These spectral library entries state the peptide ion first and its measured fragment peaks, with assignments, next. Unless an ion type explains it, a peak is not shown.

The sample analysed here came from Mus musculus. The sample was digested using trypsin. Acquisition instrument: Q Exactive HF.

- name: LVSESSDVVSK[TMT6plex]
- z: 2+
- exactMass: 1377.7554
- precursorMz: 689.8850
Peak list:
[185.165,57] (a2),[187.108,9] (int VS),[189.087,17] (int SE-CO),[199.071,6] (int SE-H2O),[213.160,22] (b2),[217.082,31] (int SE),[230.170,87] (tag ion),[272.088,9] (int SSD-H2O),
[282.181,7] (b3-H2O),[286.103,16] (int SES-H2O),[290.098,12] (int SSD),[300.192,7] (b3),[302.135,5] (int SDV),[304.114,13] (int SES),[376.275,86] (y1),[389.166,5] (int SSDV),
[411.224,4] (b4-H2O),[463.307,100] (y2),[562.376,71] (y3),[661.445,29] (y4),[776.471,15] (y5),[863.503,14] (y6),[950.535,13] (y7),[1166.610,7] (y9)
END
Confidence in the match: 99%